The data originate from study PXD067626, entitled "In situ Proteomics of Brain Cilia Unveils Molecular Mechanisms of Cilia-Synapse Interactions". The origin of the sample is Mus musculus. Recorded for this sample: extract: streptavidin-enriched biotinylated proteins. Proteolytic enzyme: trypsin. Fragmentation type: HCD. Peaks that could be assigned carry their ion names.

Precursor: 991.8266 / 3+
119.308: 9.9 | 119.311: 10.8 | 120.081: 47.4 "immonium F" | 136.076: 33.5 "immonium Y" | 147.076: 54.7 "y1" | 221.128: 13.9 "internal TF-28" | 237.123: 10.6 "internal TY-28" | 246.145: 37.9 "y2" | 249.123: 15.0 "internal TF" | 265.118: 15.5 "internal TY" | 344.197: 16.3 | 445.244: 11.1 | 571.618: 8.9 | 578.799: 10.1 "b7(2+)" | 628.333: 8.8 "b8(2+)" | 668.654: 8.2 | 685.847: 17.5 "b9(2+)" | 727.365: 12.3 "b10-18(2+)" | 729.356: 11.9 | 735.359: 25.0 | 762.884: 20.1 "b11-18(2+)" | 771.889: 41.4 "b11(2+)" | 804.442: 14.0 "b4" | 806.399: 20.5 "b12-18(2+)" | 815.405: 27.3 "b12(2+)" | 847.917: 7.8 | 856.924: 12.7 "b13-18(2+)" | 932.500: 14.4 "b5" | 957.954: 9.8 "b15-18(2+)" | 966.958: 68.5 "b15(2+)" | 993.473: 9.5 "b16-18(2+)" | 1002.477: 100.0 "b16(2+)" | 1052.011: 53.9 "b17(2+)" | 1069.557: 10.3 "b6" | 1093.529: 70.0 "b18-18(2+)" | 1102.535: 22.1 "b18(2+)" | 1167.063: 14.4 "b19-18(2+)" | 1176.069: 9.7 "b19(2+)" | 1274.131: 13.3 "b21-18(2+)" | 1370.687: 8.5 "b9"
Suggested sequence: [+304.2071]-QELEQHSVDTASTSDAVTFITYVQ, probability 99%
Mods: a TMTpro tag on the N-terminus
Chemical formula: C123[13C]7H202N30[15N]2O47
Monoisotopic mass: 2972.4576 Da
Precursor error: +0.1 ppm
Intensity explained: 88%
Backbone bonds with an ion: 15 of 23
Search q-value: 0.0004
Species: Mus musculus
Neutral mass: 2972.458 Da